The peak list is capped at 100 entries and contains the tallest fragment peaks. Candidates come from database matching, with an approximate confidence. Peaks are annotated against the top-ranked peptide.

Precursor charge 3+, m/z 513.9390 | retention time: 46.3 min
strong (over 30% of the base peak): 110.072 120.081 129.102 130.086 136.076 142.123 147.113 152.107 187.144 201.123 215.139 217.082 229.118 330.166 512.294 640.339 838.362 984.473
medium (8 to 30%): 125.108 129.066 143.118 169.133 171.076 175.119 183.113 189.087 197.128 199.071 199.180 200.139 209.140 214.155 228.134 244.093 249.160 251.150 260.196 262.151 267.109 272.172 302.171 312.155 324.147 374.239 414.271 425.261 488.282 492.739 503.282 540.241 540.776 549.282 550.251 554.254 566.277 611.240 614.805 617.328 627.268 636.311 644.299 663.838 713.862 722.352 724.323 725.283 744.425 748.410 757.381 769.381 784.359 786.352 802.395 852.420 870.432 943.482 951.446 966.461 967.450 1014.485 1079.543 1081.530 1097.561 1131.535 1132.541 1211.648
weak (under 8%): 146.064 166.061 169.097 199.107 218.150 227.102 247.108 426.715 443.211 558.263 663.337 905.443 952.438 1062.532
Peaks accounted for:
y1 +K	147.113
y2 +I	260.196
y3 +N	374.239
y4 +E	503.282
y5 +H	640.339
y6 +E	769.381
y7 +T	870.432
y8 +N	984.473
y8++	492.739
y9 +I	1097.561
y9++	549.282
y11++ +DI	663.337
y12++ +T	713.862
b2 +LT	215.139
b3 +D	330.166
y1-H2O	129.102
y1-NH3	130.086
y7-H2O	852.420
y7-H2O++	426.715
y8-H2O	966.461
y8-NH3	967.450
y9-H2O	1079.543
b2-H2O	197.128
b3-H2O	312.155
a2	187.144
a3	302.171
immonium H	110.072
Putative IDs:
* LTDIINTEHENIK (99%)
PTMs: none | Theoretical neutral mass: 1538.7940 Da | Error: +0.7 ppm | Intensity explained: 37% | Bond coverage: 12 of 12 | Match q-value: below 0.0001 | From protein: Glycerol-3-phosphate dehydrogenase [NAD(+)] (LOC127367459, A0A8C4DM40) | Residues: 51-63 | Protein's organism: Dicentrarchus labrax | Precursor neutral mass: 1538.795 Da | Order taken from the database: none

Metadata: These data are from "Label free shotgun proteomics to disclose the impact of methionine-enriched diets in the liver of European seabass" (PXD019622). Sample: Dicentrarchus labrax. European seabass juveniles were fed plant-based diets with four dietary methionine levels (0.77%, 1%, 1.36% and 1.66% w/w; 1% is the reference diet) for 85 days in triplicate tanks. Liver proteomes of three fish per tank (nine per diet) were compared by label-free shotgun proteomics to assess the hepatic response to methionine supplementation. Sample conditions: material: liver; time: 85 days of feeding. Protein digestion was performed with trypsin. Spectra were acquired on Q Exactive.